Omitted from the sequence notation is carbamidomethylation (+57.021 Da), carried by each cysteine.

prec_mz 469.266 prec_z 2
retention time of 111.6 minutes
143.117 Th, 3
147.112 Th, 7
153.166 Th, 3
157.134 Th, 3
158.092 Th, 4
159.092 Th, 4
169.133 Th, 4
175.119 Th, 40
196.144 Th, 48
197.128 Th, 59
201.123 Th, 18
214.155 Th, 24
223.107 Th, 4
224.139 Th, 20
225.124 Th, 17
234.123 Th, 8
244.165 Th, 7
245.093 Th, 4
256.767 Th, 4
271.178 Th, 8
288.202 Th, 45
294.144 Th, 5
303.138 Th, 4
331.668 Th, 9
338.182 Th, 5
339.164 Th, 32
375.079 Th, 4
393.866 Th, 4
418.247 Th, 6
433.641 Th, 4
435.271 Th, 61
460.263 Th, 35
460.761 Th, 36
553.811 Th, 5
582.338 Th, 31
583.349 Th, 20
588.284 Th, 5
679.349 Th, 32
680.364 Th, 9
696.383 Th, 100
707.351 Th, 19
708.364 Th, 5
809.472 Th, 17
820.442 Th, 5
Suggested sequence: QLNFFLR (prob. 99%)
Modifications: none
Bonds covered: 6 of 6
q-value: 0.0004
Residues the ladder does not order: none
Peak labels: {"y1-NH3": 158.092, "y1": 175.119, "a2": 214.155, "b2-H2O": 224.139, "b2-NH3": 225.124, "y2-NH3": 271.178, "y2": 288.202, "b3-H2O": 338.182, "b3-NH3": 339.164, "y3-NH3": 418.247, "y3": 435.271, "precursor-H2O++": 460.263, "precursor-H2O++ iso1": 460.761, "y4": 582.338, "y5-NH3": 679.349, "y5": 696.383, "y6": 809.472}

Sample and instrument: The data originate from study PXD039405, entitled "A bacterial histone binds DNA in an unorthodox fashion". Experimental condition: organism: Bdellovibrio bacteriovorus; material: cells; extract: whole cell extract; method: Q Exactive, HCD, 120 min gradient. Cleaved with trypsin. These are HCD spectra.